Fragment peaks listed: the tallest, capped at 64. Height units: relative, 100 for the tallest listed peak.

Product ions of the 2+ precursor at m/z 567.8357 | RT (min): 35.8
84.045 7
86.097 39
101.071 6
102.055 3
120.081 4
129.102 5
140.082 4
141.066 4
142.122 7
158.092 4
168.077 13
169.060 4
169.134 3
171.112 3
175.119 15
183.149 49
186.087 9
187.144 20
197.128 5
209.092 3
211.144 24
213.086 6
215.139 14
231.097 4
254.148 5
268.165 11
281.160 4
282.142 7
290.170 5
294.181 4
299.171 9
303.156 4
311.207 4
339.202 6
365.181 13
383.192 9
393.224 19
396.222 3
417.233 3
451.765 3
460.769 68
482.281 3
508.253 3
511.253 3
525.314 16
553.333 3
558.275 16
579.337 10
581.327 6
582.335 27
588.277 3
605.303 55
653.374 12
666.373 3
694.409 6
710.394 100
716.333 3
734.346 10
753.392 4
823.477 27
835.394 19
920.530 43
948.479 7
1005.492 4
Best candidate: LTPLGAGPGPVR
Conf.: confident
Elemental formula: C51H87N15O14 | Monoisotopic mass: 1133.6557 Da | Intensity explained: 61% | Cleavages seen: 7 of 11 | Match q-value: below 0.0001 | Protein match: Capsular polysaccharide biosynthesis protein (RAM_38020, A0A9R0P4J8) | Location: 174-185 | Organism: Amycolatopsis mediterranei | Order not shown by the fragments: L1-T2, P8-V11
Annotated peaks: 86.097 [L/I immonium]; 158.092 [y(1)-NH3+]; 171.112 [internal LG]; 175.119 [y(1)+]; 183.149 [internal PL-CO]; 187.144 [a(2)+]; 197.128 [b(2)-H2O+]; 211.144 [internal PL]; 215.139 [b(2)+]; 254.148 [internal GPV]; 268.165 [internal PLG]; 294.181 [b(3)-H2O+]; 339.202 [internal PLGA]; 396.222 [internal PLGAG]; 460.769 [y(10)++]; 525.314 [y(5)+]; 553.333 [b(6)+]; 582.335 [y(6)+]; 653.374 [y(7)+]; 710.394 [y(8)+]; 823.477 [y(9)+]; 920.530 [y(10)+]
Likely interfering peptide: QGLTEPDAFR [z=2] - 186.087 [b(2)+]; 299.171 [b(3)+]; 393.224 [y(3)+]; 508.253 [y(4)+]; 605.303 [y(5)+]; 734.346 [y(6)+]; 835.394 [y(7)+]; 948.479 [y(8)+]; 1005.492 [y(9)+]

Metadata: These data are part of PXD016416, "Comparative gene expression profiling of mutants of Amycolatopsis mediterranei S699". Source species: Amycolatopsis mediterranei S699. Experimental condition: material: cells. The peptides come from proteins digested with trypsin. Measured on Q Exactive.